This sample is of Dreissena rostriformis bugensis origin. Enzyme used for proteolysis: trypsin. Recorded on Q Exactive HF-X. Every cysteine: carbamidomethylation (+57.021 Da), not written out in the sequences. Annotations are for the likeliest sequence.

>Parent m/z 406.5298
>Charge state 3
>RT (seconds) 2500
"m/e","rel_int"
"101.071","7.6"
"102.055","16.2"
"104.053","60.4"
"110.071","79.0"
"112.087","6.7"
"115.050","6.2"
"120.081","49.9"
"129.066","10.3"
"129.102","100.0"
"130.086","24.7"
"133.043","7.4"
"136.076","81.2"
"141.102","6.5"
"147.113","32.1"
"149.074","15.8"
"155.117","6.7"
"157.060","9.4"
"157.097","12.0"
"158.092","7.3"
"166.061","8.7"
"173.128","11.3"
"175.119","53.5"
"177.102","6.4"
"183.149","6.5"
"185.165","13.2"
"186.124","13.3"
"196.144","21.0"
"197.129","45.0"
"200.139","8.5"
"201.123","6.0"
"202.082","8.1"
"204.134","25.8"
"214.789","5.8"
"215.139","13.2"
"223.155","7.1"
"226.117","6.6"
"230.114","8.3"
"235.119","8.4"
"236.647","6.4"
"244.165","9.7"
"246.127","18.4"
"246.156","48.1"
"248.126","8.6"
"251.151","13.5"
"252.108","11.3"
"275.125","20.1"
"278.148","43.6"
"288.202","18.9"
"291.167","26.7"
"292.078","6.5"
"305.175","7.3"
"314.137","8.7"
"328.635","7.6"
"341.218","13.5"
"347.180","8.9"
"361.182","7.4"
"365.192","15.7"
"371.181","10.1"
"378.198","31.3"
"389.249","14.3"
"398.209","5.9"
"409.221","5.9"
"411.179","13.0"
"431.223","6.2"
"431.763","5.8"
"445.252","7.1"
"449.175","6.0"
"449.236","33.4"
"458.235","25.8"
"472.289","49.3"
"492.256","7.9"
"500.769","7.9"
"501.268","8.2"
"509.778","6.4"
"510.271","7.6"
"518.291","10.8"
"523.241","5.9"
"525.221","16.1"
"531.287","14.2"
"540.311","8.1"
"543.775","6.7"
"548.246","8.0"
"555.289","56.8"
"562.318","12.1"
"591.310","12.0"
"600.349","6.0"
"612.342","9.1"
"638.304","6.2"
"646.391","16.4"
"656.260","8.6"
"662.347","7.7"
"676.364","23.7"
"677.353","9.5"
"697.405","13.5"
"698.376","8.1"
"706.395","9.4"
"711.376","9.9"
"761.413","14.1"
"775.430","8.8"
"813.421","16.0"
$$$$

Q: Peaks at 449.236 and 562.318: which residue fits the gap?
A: The distance between the peaks is 113.082, which fits the residue mass of leucine or isoleucine (L/I), 113.084.

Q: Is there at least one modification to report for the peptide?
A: None to report.

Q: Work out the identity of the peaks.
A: 147.11 [y1 +K]; 204.13 [y2 +G]; 291.17 [y3 +S]; 378.20 [y4 +S]; 449.24 [y5 +A]; 562.32 [y6 +I]; 676.36 [y7 +N]; 813.42 [y8 +H]; 543.78 [y10²⁺ +CL]; 292.08 [b2 +MC]; 656.26 [b5 +LHN]; 328.64 [b5²⁺]; 129.10 [y1-H2O]; 130.09 [y1-NH3]; 186.12 [y2-H2O]; 431.22 [y5-H2O]; 398.21 [y8-H2O²⁺]; 365.19 [int LHN]; 411.18 [int CLH]; 525.22 [int CLHN]; 104.05 [Imm-M]; 110.07 [Imm-H]; 133.04 [Imm-C(cam)]

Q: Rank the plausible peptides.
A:
#1 MCLHNIASSGK: very strong
Probable co-eluting peptide: ELSNYEKDKETLR, 4+, precursor 406.96. Ions: 175.12 [y1]; 288.20 [y2]; 389.25 [y3]; 518.29 [y4]; 646.39 [y5]; 761.41 [y6]